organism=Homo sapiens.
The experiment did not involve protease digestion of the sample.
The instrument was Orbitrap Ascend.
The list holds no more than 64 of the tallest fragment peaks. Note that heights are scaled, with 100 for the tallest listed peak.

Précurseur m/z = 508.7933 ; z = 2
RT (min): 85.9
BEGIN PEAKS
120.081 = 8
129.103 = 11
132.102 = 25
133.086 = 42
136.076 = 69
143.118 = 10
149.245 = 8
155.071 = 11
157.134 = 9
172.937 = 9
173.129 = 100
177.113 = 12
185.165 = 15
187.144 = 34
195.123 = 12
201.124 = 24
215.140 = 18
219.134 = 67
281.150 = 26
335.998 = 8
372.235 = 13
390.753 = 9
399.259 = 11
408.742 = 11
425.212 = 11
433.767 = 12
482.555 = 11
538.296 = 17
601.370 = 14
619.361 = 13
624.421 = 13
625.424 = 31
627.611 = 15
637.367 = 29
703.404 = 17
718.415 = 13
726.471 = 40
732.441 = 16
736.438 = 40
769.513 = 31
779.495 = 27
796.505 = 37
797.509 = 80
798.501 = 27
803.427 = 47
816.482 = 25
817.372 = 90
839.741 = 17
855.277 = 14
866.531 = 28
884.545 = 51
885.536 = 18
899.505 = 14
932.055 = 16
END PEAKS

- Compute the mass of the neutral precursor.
  That works out to 1015.572 Da: (m/z − 1.00728) × 2.

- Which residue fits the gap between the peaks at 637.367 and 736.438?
  Taking the difference yields 99.071, in agreement with valine (V), residue mass 99.068.

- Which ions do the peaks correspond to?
  281.150 (y2); 408.742 (y7(2+)); 201.124 (b2); 425.212 (b4); 538.296 (b5); 637.367 (b6); 736.438 (b7); 899.505 (b8); 619.361 (b6-H2O); 718.415 (b7-H2O); 173.129 (a2); 136.076 (imm. Y)

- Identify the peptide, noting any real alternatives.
  SLSHLVVYV
Match probability: 0.99

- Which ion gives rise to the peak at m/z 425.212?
  m/z 425.212 is identified as b4, representing the first 4 residues (SLSH), charge 1+.

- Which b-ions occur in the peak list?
  b2, b4, b5, b6, b7 and b8.